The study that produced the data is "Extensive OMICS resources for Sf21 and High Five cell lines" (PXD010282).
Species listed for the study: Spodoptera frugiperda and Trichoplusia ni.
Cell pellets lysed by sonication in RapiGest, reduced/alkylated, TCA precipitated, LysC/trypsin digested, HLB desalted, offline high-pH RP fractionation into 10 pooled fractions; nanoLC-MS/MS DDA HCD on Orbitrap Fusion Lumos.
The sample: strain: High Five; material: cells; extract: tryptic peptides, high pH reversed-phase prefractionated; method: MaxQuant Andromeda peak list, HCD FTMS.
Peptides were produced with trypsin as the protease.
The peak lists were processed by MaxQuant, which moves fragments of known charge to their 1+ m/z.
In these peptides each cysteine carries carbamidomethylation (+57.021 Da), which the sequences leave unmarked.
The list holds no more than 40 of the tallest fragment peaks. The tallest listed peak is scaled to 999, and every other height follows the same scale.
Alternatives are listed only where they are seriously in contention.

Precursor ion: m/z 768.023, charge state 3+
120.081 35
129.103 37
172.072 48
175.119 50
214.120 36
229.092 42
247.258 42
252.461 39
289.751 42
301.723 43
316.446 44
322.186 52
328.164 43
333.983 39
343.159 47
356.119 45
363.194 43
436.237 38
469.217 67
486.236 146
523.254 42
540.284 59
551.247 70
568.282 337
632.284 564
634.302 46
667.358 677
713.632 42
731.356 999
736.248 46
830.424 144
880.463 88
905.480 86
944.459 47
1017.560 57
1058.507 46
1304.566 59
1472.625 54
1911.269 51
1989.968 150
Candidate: GNSNLVVENADMNNVVYM[Oxidation]FR (almost certain)
Chemical formula: C97H152N28O33S2
Share of listed intensity explained: 78%
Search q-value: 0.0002
Protein match: Adenylyl cyclase-associated protein (LOC113502194, A0A7E5WFG4)
Position in protein: 401-420
Stretches of unproven order: G1-N2, S3-L5, V6-A10, D11-M12
Marked peaks:
120.081: immonium F
172.072: b2
175.119: y1
214.120: NV internal
229.092: NN internal
322.186: y2
328.164: NNV internal
343.159: VEN internal
356.119: b4-NH3
469.217: y3
486.236: b5
568.282: b6-NH3
632.284: y4
667.358: y5-CH4SO
731.356: y5
830.424: y6
880.463: y7-CH4SO
944.459: y7
1058.507: y8
1304.566: y10
1472.625: b14